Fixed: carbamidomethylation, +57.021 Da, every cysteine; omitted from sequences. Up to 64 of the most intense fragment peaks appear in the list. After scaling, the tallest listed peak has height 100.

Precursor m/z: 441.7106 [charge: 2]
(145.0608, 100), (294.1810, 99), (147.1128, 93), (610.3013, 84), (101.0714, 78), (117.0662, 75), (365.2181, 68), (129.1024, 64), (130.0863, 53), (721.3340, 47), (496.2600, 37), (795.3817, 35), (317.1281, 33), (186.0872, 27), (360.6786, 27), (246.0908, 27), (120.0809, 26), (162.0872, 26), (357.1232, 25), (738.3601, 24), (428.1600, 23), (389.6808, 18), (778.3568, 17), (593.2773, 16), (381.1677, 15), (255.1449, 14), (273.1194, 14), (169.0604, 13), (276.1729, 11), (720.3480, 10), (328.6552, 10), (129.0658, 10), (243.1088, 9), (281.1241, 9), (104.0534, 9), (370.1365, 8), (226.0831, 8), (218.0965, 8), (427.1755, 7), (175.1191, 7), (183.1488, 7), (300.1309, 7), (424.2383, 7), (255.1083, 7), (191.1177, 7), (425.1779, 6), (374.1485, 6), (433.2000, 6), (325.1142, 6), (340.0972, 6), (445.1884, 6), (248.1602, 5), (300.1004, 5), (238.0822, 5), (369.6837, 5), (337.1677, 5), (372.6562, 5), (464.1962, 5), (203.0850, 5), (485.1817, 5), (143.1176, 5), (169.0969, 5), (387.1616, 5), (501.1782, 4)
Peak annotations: y1 at 147.1128; y2 at 294.1810; y3 at 365.2181; y4 at 496.2600; y5 at 610.3013; y6 at 738.3601; y6(2+) at 369.6837; y7 at 795.3817; b2 at 145.0608; b3 at 273.1194; b4 at 387.1616; y1-H2O at 129.1024; y1-NH3 at 130.0863; y2-H2O at 276.1729; y5-NH3 at 593.2773; y6-NH3 at 721.3340; y7-NH3 at 778.3568; y7-NH3(2+) at 389.6808; b3-H2O at 255.1083; b4-NH3 at 370.1365; b5-NH3 at 501.1782; a2 at 117.0662; p-NH3(2+) at 433.2000; int GQ at 186.0872; int MA at 203.0850; int NM-CO at 218.0965; int QN at 243.1088; int NM at 246.0908; int GQN at 300.1309; int NMA at 317.1281; int QNM at 374.1485; int QNMA at 445.1884; int NMAF at 464.1962; Imm-Q at 101.0714; Imm-M at 104.0534; Imm-F at 120.0809
Peptide candidates:
1. SGQNMAFK (firm, 99%)
Molecular formula: C37H59N11O12S
Theoretical neutral mass: 881.4065 Da
Precursor error: +0.1 ppm
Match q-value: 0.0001
Species: Marchantia polymorpha
Order taken from the database: none

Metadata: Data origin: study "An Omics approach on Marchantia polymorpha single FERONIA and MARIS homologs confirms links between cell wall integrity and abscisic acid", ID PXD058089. Species: Marchantia polymorpha. Sample conditions: run type: fraction series; material: thallus with rhizoids; pooled conditions: Tak-1, Tak-2, Mpfer-1, Mpmri-1; extract: strong cation exchange fractionation; fraction: SCX fraction 6. Proteins were subjected to digestion with trypsin. Note that the data were acquired on Q Exactive Plus with HCD fragmentation.